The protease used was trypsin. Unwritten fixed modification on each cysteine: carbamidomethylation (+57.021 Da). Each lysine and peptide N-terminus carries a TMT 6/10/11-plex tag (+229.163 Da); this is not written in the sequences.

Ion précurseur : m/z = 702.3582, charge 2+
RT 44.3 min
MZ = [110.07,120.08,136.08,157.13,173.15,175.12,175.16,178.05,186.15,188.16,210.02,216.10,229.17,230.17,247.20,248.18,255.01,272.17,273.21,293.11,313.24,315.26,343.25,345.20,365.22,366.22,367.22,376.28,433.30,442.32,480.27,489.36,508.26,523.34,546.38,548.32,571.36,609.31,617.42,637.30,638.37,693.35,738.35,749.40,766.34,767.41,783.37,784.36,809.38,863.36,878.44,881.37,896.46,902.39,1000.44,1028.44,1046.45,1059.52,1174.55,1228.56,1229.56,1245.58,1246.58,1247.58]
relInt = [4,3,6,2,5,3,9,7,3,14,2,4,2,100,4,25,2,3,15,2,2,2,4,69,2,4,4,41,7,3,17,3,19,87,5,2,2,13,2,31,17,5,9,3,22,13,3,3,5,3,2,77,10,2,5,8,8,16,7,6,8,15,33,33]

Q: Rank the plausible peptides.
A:
  DYEEDFK, 0.99

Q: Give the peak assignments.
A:
376.28: y1+
523.34: y2+
638.37: y3+
767.41: y4+
896.46: y5+
1059.52: y6+
345.20: b1+
508.26: b2+
637.30: b3+
766.34: b4+
881.37: b5+
1028.44: b6+
749.40: y4-H2O+
878.44: y5-H2O+
863.36: b5-H2O+
480.27: a2+
609.31: a3+
738.35: a4+
1000.44: a6+
693.35: precursor-H2O++
293.11: int. YE
120.08: immonium F
136.08: immonium Y
230.17: whole tag